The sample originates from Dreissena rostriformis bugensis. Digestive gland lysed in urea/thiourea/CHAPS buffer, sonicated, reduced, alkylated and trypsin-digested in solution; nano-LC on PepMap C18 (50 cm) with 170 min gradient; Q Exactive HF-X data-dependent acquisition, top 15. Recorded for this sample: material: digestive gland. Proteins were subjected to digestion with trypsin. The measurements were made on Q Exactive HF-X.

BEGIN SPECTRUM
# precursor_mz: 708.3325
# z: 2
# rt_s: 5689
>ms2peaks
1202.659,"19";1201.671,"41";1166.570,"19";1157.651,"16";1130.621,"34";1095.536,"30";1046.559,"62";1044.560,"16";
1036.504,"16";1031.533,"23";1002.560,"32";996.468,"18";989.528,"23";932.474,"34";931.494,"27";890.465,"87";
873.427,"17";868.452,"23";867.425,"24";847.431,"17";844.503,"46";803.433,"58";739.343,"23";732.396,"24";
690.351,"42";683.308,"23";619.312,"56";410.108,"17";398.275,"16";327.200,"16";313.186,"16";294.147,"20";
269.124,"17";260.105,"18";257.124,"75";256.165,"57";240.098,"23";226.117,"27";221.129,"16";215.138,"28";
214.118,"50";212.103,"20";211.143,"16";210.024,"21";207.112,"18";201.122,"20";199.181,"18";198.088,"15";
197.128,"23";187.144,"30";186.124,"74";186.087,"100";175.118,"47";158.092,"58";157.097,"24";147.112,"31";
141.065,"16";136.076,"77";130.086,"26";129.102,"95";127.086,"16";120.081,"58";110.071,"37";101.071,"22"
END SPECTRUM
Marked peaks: 129.102 is y1-18 | 130.086 is y1-17 | 136.076 is Y immonium | 147.112 is y1 | 158.092 is a2 | 186.087 is b2 | 240.098 is b3-17 | 257.124 is b3 | 294.147 is y2 | 619.312 is y5-64 | 683.308 is y5 | 732.396 is y6-64 | 803.433 is y7-64 | 867.425 is y7 | 932.474 is y8-64 | 996.468 is y8 | 1095.536 is y9-64 | 1166.570 is y10-64
Matches:
1) NAAYEAIM(ox)ELM(ox)K, probability 0.99
PTMs: oxidation on M8 and oxidation on M11 | Calculated monoisotopic mass: 1414.6472 Da | Precursor mass error: +2.3 ppm | Matched intensity: 38% | Backbone bonds with an ion: 7 of 11 | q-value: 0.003 | From protein: Importin N-terminal domain-containing protein (DPMN_172139, A0A9D4IFS8) | Location: 526-537 | Order not shown by the fragments: N1-A2, A6-I7, M8-L10